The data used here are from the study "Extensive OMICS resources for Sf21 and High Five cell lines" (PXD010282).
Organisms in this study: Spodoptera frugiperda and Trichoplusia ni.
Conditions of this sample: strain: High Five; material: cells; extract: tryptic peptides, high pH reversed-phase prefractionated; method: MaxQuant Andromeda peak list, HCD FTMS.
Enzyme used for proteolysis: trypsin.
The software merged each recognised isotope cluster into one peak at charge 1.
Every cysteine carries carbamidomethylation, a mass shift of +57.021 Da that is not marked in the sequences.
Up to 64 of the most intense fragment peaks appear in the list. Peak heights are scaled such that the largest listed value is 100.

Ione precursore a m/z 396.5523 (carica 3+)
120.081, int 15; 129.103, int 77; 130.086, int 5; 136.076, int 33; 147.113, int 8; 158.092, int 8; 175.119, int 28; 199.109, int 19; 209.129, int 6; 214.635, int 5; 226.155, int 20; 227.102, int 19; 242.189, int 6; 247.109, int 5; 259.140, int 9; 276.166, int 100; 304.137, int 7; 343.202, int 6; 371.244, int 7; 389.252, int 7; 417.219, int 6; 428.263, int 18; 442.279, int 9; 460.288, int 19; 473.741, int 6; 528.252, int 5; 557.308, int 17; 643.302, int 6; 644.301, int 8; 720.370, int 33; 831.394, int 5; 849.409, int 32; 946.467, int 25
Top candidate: LKPEYD(-18.01)ALTR [0.90]
Molecular formula: C54H86N14O16
Calculated monoisotopic mass: 1186.6346 Da
Error: +0.4 ppm
Matched intensity: 70%
Neutral mass: 1186.635 Da
Order not shown by the fragments: L1-K2
Fragment ions: 276.166 = y(2), 136.076 = Y immonium, 720.370 = y(6), 849.409 = y(7), 175.119 = y(1), 946.467 = y(8), 226.155 = int KP, 460.288 = y(4), 199.109 = int PE-CO, 227.102 = int PE, 557.308 = y(5), 442.279 = y(4)-H2O, 259.140 = y(2)-NH3, 158.092 = y(1)-NH3, 389.252 = y(3), 371.244 = y(3)-H2O, 473.741 = y(8) 2+, 242.189 = b(2), 831.394 = y(7)-H2O